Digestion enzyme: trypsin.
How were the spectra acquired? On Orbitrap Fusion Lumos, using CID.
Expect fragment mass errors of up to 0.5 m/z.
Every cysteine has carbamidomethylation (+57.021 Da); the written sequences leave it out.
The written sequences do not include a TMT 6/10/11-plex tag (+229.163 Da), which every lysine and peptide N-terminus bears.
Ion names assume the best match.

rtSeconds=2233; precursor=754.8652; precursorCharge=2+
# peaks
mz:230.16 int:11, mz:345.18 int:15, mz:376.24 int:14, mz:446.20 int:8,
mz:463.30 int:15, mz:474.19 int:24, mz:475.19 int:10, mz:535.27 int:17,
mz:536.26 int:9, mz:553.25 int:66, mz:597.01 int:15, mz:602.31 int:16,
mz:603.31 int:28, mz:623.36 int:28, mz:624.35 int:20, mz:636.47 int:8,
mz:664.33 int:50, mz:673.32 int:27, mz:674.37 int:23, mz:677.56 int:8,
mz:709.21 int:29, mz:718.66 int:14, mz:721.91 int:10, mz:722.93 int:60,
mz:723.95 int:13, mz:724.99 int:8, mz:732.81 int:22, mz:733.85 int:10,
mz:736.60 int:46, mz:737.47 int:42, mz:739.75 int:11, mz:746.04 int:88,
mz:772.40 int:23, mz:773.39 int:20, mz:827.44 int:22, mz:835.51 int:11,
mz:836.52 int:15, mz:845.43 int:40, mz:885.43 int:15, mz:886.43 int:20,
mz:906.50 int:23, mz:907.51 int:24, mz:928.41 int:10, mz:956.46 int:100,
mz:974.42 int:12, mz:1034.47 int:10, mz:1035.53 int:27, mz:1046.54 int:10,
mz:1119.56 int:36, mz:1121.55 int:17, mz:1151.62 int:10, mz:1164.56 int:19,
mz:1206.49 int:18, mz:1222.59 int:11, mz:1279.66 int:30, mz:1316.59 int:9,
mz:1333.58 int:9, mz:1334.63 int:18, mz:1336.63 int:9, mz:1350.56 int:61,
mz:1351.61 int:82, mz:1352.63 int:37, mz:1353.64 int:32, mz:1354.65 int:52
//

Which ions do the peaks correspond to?
553.25 y4
845.43 y6
974.42 y7
1121.55 y8
1222.59 y9
535.27 b3
664.33 b4
827.44 b5
956.46 b6
1119.56 b7
1206.49 b8
1334.63 b9
1316.59 b9-H2O
746.04 precursor-H2O++

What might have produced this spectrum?
GTFEYEYSQR, 99%

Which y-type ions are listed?
y4, y6, y7, y8 and y9.